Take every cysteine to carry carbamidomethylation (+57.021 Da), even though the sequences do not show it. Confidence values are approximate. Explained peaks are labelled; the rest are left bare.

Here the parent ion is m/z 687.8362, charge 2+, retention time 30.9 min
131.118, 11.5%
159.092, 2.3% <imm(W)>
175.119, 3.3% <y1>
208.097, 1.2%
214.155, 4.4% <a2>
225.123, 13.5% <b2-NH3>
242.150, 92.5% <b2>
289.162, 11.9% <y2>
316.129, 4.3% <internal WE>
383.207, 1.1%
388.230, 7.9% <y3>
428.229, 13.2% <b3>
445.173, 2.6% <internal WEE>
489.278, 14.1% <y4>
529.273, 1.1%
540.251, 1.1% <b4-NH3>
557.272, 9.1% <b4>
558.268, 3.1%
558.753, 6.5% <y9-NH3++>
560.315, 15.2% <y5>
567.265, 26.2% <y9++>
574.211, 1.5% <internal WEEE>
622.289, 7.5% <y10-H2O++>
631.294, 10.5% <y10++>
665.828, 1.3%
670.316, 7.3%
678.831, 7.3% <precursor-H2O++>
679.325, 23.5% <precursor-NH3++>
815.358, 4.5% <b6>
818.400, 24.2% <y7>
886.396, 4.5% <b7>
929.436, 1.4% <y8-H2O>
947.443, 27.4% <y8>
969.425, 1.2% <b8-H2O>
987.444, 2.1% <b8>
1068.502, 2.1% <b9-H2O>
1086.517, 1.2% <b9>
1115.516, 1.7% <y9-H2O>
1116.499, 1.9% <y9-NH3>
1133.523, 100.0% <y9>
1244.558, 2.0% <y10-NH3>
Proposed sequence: LQWEEEATVNR
How sure: 0.99
Other candidates: none
Modifications: none; Calculated monoisotopic mass: 1373.6575 Da; Mass error: +0.2 ppm

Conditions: Fragment ions were generated by HCD. Sample: chemically synthesised peptides.